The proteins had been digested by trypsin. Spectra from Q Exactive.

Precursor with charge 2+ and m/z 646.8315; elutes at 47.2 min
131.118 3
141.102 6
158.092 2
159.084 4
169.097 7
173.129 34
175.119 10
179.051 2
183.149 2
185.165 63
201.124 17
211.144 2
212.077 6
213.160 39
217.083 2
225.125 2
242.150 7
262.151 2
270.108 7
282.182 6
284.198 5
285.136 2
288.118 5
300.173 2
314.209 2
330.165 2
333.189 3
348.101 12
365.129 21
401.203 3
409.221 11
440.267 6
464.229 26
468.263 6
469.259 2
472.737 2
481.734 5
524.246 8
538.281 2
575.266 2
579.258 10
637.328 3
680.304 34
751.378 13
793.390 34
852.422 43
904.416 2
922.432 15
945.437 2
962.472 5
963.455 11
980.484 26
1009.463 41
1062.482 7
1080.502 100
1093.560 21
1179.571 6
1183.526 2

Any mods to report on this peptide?
None.

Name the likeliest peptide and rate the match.
LVASEITDMASR (secure, 99%)

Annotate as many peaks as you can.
[(158.09, "y1-17"), (175.12, "y1"), (185.17, "a2"), (213.16, "b2"), (217.08, "internal SE"), (262.15, "y2"), (270.11, "internal ASE-18"), (284.20, "b3"), (288.12, "internal ASE"), (330.17, "internal SEI"), (333.19, "y3"), (401.20, "internal ASEI"), (464.23, "y4"), (579.26, "y5"), (680.30, "y6"), (793.39, "y7"), (904.42, "y8-18"), (922.43, "y8"), (1009.46, "y9"), (1062.48, "y10-18"), (1080.50, "y10"), (1179.57, "y11")]

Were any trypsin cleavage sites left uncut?
Missed sites: 0.

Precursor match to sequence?
Theory gives m/z 646.8294; the error is then +3.3 ppm.